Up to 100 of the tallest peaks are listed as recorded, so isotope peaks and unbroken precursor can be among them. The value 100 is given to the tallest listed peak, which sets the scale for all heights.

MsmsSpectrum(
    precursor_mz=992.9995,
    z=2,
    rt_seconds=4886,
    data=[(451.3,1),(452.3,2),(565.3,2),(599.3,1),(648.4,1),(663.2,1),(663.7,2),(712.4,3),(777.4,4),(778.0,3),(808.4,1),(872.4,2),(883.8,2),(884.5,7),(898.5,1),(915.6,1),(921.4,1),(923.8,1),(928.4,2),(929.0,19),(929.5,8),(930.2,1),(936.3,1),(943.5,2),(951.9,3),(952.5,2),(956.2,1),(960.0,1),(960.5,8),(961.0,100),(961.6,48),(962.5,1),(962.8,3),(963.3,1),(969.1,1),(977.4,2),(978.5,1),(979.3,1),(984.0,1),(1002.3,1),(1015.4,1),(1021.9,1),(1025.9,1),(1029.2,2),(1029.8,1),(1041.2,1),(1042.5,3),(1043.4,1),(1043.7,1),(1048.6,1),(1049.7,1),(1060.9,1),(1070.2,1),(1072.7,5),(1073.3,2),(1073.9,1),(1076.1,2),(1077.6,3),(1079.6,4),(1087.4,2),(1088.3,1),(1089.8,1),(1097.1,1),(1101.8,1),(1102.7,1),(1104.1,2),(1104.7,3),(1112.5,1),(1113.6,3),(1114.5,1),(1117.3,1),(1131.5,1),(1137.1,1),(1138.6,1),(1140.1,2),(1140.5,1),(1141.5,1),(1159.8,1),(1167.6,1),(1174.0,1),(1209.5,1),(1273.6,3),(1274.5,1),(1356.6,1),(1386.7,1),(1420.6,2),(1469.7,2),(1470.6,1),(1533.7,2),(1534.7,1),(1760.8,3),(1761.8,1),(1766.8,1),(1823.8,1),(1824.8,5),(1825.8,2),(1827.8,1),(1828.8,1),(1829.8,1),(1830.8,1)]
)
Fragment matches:
m/z 565.3: y_3
m/z 1042.5: y_7
m/z 1113.6: y_8
m/z 943.5: b_5
m/z 1043.4: y_7 13C
m/z 1114.5: y_8 13C
Sequence: (tmtpro)-FM(ox)LC(cam)AGSWM(ox)GGK(tmtpro) (very likely)
Chemical formula: C75[13C]14H139N17[15N]4O23S3
Theoretical neutral mass: 1983.9866 Da
Bonds covered: 3 of 11
Stretches of unproven order: F1-C4, G6-M9, G10-K12

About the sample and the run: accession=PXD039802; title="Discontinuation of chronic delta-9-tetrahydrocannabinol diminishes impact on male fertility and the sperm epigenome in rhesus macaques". Sample from Macaca mulatta. Adult male rhesus macaques consumed daily THC edibles with stepwise dose increases, then stopped THC; each animal served as its own control. Seminal fluid was sampled before THC, at moderate and heavy THC doses, and after discontinuation, and compared by TMT quantitative proteomics. Recorded for this sample: run type: fraction series; material: seminal fluid; mixed conditions: pre-THC, moderate THC, heavy THC and post-discontinuation samples plus pooled reference. Peptides were generated by digestion with trypsin. Instrument for these spectra: Orbitrap Fusion. Fragments were measured at unit resolution, so match them within 0.5 m/z.